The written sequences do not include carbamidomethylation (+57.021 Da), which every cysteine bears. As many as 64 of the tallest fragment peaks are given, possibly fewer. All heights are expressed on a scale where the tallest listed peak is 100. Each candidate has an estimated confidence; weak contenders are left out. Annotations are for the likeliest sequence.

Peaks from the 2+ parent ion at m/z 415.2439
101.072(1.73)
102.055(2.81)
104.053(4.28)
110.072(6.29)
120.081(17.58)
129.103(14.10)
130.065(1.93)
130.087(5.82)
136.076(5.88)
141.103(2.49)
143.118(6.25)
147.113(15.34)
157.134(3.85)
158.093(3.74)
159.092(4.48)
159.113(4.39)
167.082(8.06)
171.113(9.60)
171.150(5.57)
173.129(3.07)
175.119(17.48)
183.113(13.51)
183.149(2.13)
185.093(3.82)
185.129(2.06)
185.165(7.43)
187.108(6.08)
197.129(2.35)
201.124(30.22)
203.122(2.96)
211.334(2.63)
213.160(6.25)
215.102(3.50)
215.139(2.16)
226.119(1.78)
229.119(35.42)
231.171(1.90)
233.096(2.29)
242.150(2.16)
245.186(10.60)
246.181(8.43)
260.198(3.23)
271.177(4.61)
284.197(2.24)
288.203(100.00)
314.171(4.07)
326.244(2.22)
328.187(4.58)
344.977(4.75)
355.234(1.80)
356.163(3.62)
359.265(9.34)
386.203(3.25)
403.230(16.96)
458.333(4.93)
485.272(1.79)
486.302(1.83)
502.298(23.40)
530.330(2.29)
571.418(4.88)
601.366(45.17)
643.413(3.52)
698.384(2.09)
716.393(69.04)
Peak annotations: 175.119 [y1], 288.203 [y2], 403.230 [y3], 502.298 [y4], 601.366 [y5], 716.393 [y6], 229.119 [b2], 328.187 [b3], 158.093 [y1-NH3], 271.177 [y2-NH3], 386.203 [y3-NH3], 485.272 [y4-NH3], 698.384 [y6-H2O], 201.124 [a2], 187.108 [internal-DV-CO], 215.102 [internal-DV], 314.171 [internal-DVV]
Sequence: IDVVDLR
Conf.: 99%
Formula: C36H64N10O12 | Backbone bonds with an ion: 6 of 6 | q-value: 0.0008 | Protein: Rab GDP dissociation inhibitor (LOC116301660, A0A6P8IIN4) | Order not fixed by the main ion series: none

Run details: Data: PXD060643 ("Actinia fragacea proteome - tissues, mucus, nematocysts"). The sample was taken from Actinia fragacea. Sample conditions: extract: SDT buffer protein extract, trypsin digest. Protein cleavage by trypsin. Mass spectrometer: Q Exactive HF. Fragmentation method: HCD.